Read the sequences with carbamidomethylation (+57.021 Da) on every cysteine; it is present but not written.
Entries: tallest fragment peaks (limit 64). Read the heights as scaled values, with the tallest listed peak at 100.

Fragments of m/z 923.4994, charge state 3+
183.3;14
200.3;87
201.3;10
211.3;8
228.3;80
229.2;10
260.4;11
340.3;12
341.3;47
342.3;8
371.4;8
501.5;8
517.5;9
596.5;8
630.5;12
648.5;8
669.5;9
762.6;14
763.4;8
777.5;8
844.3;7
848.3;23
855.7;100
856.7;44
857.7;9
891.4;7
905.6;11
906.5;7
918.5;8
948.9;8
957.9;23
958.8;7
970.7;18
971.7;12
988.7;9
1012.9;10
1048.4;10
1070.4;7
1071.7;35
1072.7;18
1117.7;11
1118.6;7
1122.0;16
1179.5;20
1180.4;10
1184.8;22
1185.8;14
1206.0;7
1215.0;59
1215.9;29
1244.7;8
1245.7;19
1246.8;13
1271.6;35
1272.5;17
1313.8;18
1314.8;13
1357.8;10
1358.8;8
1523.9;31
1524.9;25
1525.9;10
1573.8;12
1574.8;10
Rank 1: NLIADFAKDEKPLELTDPQLQELK
Estimated probability: 0.99
Calculated monoisotopic mass: 2767.4644 Da
Precursor mass error: +4.3 ppm
Protein's organism: Trypanosoma brucei
Measured neutral mass: 2767.476 Da
Residues whose order the peaks leave open: N1-L2, K8-D9, P12-L13, P18-Q19, Q21-E22, L23-K24
Ion assignments:
y(7)	855.7
a(2)	200.3
b(2)	228.3
y(21)++	1215.0
b(3)	341.3
y(7) isotope	856.7
y(9)	1071.7
y(22)++	1271.6
y(13)	1523.9
y(13) isotope	1524.9
b(17)++	957.9
y(10)	1184.8
y(20)++	1179.5
b(11)	1245.7
y(9) isotope	1072.7
y(11)	1313.8
y(8)	970.7
y(19)++	1122.0
y(13)++	762.6
y(10) isotope	1185.8
b(11) isotope	1246.8
y(11) isotope	1314.8
y(5)	630.5
y(8) isotope	971.7
b(10)	1117.7
y(2)	260.4
y(18)++	1048.4
y(17)++	1012.9
b(9)	988.7
y(4)	517.5
y(16)++ or b(17)-H2O++	948.9
y(3)-H2O	371.4
b(2)-NH3	211.3
y(21)-H2O++	1206.0
b(19)++	1070.4
b(10) isotope	1118.6

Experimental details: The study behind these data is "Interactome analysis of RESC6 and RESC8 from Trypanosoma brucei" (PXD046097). The analysed material came from Trypanosoma brucei. Recorded for this sample: strain: procyclic form 29-13; material: mitochondrial extract; extract: streptavidin pulldown of biotinylated proteins; genotype: RESC6-TurboID, RESC14 RNAi. Cleaved with trypsin. The instrument in this experiment was Orbitrap Fusion Lumos; ions were fragmented by HCD. The fragment scans are low resolution (about ±0.5 m/z).